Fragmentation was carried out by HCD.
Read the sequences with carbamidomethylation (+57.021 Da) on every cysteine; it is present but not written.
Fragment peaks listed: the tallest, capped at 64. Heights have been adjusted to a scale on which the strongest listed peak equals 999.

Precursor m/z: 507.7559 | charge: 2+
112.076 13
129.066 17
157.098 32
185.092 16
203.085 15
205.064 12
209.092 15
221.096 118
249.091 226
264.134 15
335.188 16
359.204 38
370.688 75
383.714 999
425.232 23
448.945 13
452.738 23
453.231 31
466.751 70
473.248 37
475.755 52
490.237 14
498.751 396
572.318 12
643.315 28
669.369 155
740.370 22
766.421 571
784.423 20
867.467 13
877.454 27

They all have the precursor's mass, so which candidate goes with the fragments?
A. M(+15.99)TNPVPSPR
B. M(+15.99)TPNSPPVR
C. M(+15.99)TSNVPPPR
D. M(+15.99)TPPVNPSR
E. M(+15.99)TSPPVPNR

D, sequence M(+15.99)TPPVNPSR. Looking at matched b and y ions, we get 5 for A, 6 for B, 4 for C, 9 for D and 4 for E.

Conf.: confident, 99%
Fragment assignments:
| m/z | ion |
|---|---|
| 359.204 | y3 |
| 473.248 | y4 |
| 572.318 | y5 |
| 669.369 | y6 |
| 335.188 | y6^2 |
| 766.421 | y7 |
| 383.714 | y7^2 |
| 867.467 | y8 |
| 249.091 | b2 |
| 425.232 | y8-H2O^2 |
| 185.092 | b2-CH4SO |
| 221.096 | a2 |
| 475.755 | precursor-CH4SO^2 |
| 498.751 | precursor-H2O^2 |